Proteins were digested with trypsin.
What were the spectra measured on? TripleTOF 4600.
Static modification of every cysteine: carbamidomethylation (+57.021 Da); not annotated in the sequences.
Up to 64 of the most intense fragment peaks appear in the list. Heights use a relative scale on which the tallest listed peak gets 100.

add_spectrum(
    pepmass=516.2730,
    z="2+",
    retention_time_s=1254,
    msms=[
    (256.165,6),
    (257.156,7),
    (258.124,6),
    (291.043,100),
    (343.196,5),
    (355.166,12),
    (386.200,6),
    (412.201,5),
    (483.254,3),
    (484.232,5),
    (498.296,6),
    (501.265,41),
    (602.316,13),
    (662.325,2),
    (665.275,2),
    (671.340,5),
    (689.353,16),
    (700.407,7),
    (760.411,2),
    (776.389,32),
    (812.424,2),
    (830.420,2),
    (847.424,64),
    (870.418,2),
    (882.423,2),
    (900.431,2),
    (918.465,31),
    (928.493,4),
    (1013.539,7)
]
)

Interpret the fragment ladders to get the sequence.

Precursor at m/z 516.2730 and 2+, hence neutral mass 1030.531 Da.

y ladder as read from the C-terminus, with water plus a proton (19.018) as the base:
y ion 501.265: +482.247 = a stretch of undetermined residues
y ion 602.316: +101.051 = T
y ion 689.353: +87.037 = S
y ion 776.389: +87.036 = S
y ion 847.424: +71.035 = A
y ion 918.465: +71.041 = A
Delta (MH+ - last y): 113.07 = L/I

b ladder, starting at 1.007 for a proton, read from the N-terminus:
b ion 256.165: +255.158 = a gap that could be R + V
b ion 343.196: +87.031 = S

That gives LAASST<gap 482.247>; these steps do not settle the rest. Each L may be isoleucine.

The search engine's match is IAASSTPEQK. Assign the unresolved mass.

PEQK accounts for the 482.247 gap (calc. 482.249).
Whole peptide: calculated 1030.529 Da, measured 1030.531.

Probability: 99%
Peaks accounted for: 256.165 -> b3, 343.196 -> b4, 355.166 -> int. PEQ, 386.200 -> y3-H2O, 483.254 -> y4-H2O, 484.232 -> y4-NH3, 501.265 -> y4, 602.316 -> y5, 671.340 -> y6-H2O, 689.353 -> y6, 776.389 -> y7, 847.424 -> y8, 900.431 -> y9-H2O, 918.465 -> y9